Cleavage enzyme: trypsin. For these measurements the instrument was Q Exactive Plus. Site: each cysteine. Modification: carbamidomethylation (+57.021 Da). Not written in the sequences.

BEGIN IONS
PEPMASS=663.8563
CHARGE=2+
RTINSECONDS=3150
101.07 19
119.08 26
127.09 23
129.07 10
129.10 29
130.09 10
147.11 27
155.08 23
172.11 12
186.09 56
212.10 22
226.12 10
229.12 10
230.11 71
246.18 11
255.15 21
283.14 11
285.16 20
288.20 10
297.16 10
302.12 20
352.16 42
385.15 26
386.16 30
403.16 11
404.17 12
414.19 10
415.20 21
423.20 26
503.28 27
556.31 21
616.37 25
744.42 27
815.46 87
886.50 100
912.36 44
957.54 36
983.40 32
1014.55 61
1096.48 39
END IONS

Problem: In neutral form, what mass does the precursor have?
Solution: Multiplying (m/z − 1.00728) by 2 gives a neutral mass of 1325.698 Da.

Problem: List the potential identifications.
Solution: ASGPGAAAQIQEVK (confidence 0.99)

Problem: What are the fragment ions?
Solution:
147.11	y1+
246.18	y2+
503.28	y4+
616.37	y5+
744.42	y6+
815.46	y7+
886.50	y8+
957.54	y9+
1014.55	y10+
556.31	y11++
129.10	y1-H2O+
130.09	y1-NH3+
352.16	b5-H2O+
423.20	b6-H2O+
127.09	internal GP-CO
129.07	internal GA
155.08	internal GP
212.10	internal GPG
226.12	internal PGA
229.12	internal EV
283.14	internal GPGA
297.16	internal PGAA
101.07	immonium Q

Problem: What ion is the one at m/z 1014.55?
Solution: The peak at m/z 1014.55 comes from y10+, that is, the last 10 residues (GAAAQIQEVK), charge 1+.

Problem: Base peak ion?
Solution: At m/z 886.50: y8+, corresponding to the last 8 residues (AAQIQEVK), charge 1+.

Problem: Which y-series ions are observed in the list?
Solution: y1, y2, y4, y5, y6, y7, y8, y9, y10 and y11.